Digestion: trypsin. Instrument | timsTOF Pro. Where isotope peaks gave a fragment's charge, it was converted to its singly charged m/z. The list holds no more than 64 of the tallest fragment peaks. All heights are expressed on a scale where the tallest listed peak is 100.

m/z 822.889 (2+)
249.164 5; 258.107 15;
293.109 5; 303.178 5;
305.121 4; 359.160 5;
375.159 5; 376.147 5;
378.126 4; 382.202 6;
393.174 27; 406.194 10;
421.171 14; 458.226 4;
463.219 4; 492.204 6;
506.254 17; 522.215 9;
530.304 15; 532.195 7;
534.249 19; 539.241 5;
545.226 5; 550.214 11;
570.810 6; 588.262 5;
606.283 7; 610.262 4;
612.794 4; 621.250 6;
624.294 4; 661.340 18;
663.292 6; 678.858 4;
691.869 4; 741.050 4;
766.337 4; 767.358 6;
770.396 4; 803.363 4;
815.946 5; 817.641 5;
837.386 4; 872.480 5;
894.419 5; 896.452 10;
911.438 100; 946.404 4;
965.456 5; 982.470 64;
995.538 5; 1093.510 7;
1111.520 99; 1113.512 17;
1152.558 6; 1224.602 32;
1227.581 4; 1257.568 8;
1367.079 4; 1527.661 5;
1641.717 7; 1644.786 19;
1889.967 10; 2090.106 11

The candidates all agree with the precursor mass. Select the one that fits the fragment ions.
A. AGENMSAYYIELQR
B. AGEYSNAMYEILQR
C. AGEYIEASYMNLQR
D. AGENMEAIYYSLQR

Pick C, AGEYIEASYMNLQR. Looking at matched b and y ions, we get 2 for A, 5 for B, 12 for C and 2 for D.

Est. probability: 0.99
Assigned peaks: 303.178 y2, 530.304 y4, 661.340 y5, 911.438 y7, 982.470 y8, 1111.520 y9, 1224.602 y10, 612.794 y10(2+), 258.107 b3, 421.171 b4, 534.249 b5, 663.292 b6, 894.419 y7-17, 965.456 y8-17, 1093.510 y9-18, 803.363 b8-18, 393.174 a4, 406.194 int(EYI), 463.219 int(GEYI)